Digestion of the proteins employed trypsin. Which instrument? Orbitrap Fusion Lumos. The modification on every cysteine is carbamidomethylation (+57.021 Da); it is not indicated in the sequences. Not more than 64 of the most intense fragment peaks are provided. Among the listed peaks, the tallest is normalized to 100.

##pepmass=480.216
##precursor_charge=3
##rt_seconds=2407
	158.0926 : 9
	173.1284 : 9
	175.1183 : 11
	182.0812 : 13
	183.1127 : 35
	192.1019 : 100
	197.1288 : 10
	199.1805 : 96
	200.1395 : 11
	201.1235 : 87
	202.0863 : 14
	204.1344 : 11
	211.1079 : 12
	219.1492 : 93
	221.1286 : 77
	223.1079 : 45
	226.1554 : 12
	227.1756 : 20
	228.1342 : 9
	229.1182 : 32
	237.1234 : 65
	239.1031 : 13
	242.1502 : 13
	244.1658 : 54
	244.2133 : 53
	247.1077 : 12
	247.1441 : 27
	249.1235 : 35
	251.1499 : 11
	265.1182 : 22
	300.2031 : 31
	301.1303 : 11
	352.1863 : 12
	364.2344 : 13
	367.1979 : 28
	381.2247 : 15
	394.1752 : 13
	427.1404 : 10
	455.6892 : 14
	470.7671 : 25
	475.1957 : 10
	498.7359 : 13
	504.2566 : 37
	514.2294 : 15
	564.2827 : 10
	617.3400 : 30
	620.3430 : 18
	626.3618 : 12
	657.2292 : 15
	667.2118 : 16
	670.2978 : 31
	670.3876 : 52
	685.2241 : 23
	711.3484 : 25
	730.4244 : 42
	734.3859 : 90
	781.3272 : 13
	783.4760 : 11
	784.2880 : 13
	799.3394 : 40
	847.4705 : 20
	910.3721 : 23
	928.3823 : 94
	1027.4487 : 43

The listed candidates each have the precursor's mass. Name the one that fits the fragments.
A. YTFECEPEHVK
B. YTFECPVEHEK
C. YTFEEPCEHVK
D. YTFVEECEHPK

Best fit: D

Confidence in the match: near certain
Labelled peaks: 244.1658 = y2; 381.2247 = y3; 670.2978 = y5; 799.3394 = y6; 928.3823 = y7; 1027.4487 = y8; 514.2294 = y8++; 265.1182 = b2; 226.1554 = y2-H2O; 781.3272 = y6-H2O; 910.3721 = y7-H2O; 455.6892 = y7-H2O++; 247.1077 = b2-H2O; 394.1752 = b3-H2O; 237.1234 = a2; 427.1404 = int. CEH